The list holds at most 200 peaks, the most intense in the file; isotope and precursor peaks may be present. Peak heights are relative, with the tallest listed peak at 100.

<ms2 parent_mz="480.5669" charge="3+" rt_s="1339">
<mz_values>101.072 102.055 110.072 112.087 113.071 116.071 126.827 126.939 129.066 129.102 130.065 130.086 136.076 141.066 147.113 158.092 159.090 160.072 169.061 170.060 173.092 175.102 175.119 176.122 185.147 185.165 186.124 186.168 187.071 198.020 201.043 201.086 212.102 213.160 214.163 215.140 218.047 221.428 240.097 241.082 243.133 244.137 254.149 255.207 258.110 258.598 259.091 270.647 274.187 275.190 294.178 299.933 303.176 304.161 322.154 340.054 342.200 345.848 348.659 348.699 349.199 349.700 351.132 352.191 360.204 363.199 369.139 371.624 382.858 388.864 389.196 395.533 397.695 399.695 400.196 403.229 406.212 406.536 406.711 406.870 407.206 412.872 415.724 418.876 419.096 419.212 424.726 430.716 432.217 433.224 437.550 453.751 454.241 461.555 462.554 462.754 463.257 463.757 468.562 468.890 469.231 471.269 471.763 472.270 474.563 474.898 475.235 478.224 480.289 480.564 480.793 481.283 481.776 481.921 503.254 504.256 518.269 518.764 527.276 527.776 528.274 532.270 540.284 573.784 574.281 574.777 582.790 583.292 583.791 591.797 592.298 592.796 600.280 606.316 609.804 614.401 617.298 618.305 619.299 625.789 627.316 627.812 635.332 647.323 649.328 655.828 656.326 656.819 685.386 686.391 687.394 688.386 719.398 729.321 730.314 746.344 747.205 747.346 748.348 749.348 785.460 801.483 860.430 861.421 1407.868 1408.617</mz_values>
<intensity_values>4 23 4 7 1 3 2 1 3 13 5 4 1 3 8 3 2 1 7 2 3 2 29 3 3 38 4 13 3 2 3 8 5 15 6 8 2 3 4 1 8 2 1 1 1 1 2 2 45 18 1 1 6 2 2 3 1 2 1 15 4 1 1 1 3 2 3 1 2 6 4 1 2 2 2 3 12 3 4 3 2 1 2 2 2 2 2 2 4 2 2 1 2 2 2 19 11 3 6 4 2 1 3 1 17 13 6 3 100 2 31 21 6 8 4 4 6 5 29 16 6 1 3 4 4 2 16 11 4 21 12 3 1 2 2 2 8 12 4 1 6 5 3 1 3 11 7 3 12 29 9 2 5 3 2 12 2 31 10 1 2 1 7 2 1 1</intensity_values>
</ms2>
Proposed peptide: EGAEEIDRHVER (99%)
Modified residues: none
Formula: C58H94N20O23
Precursor error: -0.8 ppm
Explained intensity: 34%
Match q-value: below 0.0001
From protein: Pre-mRNA-splicing factor 38B (PRPF38B, Q5VTL8)
Residues: 246-257
Species: Homo sapiens
Neutral mass: 1438.679 Da
Peak annotations: 175.119 y1, 304.161 y2, 403.229 y3, 540.284 y4, 270.647 y4(2+), 348.699 y5(2+), 406.212 y6(2+), 462.754 y7(2+), 527.276 y8(2+), 591.797 y9(2+), 627.316 y10(2+), 655.828 y11(2+), 437.550 y11(3+), 187.071 b2, 258.110 b3, 158.092 y1-17, 397.695 y6-17(2+), 453.751 y7-18(2+), 454.241 y7-17(2+), 518.269 y8-18(2+), 582.790 y9-18(2+), 618.305 y10-18(2+), 169.061 b2-18, 240.097 b3-18, 369.139 b4-18, 102.055 a1, 474.563 precursor-18(3+), 480.564 precursor(3+), 110.072 Imm-H, 112.087 Imm-R-17, 176.122 y1 13C, 349.199 y5(2+) 13C, 349.700 y5(2+) 13C2, 406.711 y6(2+) 13C, 463.257 y7(2+) 13C, 463.757 y7(2+) 13C2, 474.898 precursor-18(3+) 13C, 475.235 precursor-18(3+) 13C2, 527.776 y8(2+) 13C, 528.274 y8(2+) 13C2, 583.292 y9-18(2+) 13C, 583.791 y9-18(2+) 13C2, 592.298 y9(2+) 13C, 592.796 y9(2+) 13C2, 627.812 y10(2+) 13C
Likely also present: VLENAEGAR [z=2] - 213.160 b2, 303.176 y3, 342.200 b3, 432.217 y4, 503.254 y5, 617.298 y6, 656.326 b6, 746.344 y7

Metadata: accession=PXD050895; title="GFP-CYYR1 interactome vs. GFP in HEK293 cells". This one is from Homo sapiens. The sample: strain: HEK293; material: cell lysate; extract: GFP-Trap affinity pull-down. Proteins were cut into peptides with trypsin. MS/MS on Q Exactive HF-X, fragmentation by HCD.